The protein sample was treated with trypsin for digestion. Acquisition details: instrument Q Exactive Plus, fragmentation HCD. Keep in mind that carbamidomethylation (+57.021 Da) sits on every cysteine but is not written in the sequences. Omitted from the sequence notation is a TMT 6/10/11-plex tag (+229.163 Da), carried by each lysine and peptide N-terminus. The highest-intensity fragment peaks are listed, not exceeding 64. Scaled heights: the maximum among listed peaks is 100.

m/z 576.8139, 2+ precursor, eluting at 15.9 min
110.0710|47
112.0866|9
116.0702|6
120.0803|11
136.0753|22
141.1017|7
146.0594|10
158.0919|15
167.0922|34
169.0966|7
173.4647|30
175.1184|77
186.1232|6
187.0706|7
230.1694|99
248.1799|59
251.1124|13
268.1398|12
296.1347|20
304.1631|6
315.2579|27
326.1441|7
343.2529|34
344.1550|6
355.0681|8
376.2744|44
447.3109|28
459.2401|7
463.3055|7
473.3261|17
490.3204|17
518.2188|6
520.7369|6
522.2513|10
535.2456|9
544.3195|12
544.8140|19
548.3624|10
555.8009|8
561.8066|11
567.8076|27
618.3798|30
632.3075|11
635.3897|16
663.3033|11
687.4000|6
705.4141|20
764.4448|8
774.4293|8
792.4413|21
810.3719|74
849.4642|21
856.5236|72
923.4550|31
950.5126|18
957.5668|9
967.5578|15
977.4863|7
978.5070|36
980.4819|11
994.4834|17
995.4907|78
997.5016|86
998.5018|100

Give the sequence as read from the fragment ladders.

Given a precursor m/z of 576.8139 and a charge of 2+, the neutral mass equals 1151.613 Da.

The y ions, taken from the C-terminus, build up from water plus a proton (19.018):
y1 175.1184: +156.1006 = R
y2 304.1631: +129.0447 = E
y(n) 535.2456: +231.0825 = possibly A + C(+57.02) (order not shown)
y(n) 663.3033: +128.0577 = Q
y(n) 810.3719: +147.0686 = F
Taking the last y ion from MH+ leaves 342.25 = L/I with the terminal +229.16

b series | from N-terminus | start H+ (1.007):
b1 343.2529: +342.2456 = L/I with the terminal +229.16
b2 490.3204: +147.0675 = F
b3 618.3798: +128.0594 = Q
b4 705.4141: +87.0343 = S
b5 792.4413: +87.0272 = S
b6 849.4642: +57.0229 = G
b7 978.5070: +129.0428 = E
Remainder from the last b ion to MH+ minus water: 156.10 = R

The sequence assigned to this spectrum is IFQSSGER, and its computed mass is 1151.614 Da. The steps do not tell L from I, so the letters chosen there are not shown by the ladders.

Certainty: 0.99
Fragment ions:
m/z 175.1184: y1
m/z 304.1631: y2
m/z 535.2456: y5
m/z 663.3033: y6
m/z 810.3719: y7
m/z 343.2529: b1
m/z 490.3204: b2
m/z 618.3798: b3
m/z 705.4141: b4
m/z 792.4413: b5
m/z 849.4642: b6
m/z 978.5070: b7
m/z 158.0919: y1-NH3
m/z 344.1550: y3-NH3
m/z 518.2188: y5-NH3
m/z 687.4000: b4-H2O
m/z 774.4293: b5-H2O
m/z 315.2579: a1
m/z 764.4448: a5
m/z 950.5126: a7
m/z 567.8076: parent-H2O++
m/z 112.0866: imm. R-NH3
m/z 120.0803: imm. F
m/z 230.1694: intact tag